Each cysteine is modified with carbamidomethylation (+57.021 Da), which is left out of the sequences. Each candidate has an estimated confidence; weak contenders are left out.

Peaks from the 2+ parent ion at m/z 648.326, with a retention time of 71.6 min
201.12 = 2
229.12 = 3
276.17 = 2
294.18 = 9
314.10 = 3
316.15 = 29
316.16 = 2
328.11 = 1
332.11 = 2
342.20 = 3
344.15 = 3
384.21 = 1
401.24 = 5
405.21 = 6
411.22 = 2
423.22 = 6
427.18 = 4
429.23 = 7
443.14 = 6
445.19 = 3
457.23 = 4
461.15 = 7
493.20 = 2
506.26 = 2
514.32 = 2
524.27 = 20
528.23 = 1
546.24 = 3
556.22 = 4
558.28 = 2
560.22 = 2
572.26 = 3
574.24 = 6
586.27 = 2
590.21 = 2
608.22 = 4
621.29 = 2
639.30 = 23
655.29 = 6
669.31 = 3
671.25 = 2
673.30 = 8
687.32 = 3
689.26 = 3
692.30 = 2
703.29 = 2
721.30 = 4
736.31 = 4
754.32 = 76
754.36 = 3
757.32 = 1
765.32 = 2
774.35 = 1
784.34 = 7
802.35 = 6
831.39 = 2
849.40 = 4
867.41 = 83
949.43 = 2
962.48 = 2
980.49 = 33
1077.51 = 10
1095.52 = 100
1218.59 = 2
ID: SIDLLDDTEFK
Match confidence: 99%
Also possible: none found
Modified residues: none
Cleavages seen: 8 of 10
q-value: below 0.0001
Fragment matches: 201.12 -> b2; 229.12 -> internal ID; 276.17 -> y2-H2O; 294.18 -> y2; 314.10 -> internal DDT-H2O; 316.15 -> b3; 332.11 -> internal DDT; 342.20 -> internal IDL; 344.15 -> internal LDD; 401.24 -> a4; 405.21 -> y3-H2O; 411.22 -> b4-H2O; 423.22 -> y3; 429.23 -> b4; 445.19 -> internal LDDT; 457.23 -> internal DLLD; 461.15 -> internal DDTE; 493.20 -> internal DTEF; 506.26 -> y4-H2O; 524.27 -> y4; 621.29 -> y5-H2O; 639.30 -> y5; 736.31 -> y6-H2O; 754.32 -> y6; 754.36 -> b7-H2O; 849.40 -> y7-H2O; 867.41 -> y7; 962.48 -> y8-H2O; 980.49 -> y8; 1077.51 -> y9-H2O; 1095.52 -> y9

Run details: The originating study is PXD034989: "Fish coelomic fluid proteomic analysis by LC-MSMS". Digestion was done with trypsin. MS/MS acquired on timsTOF Pro.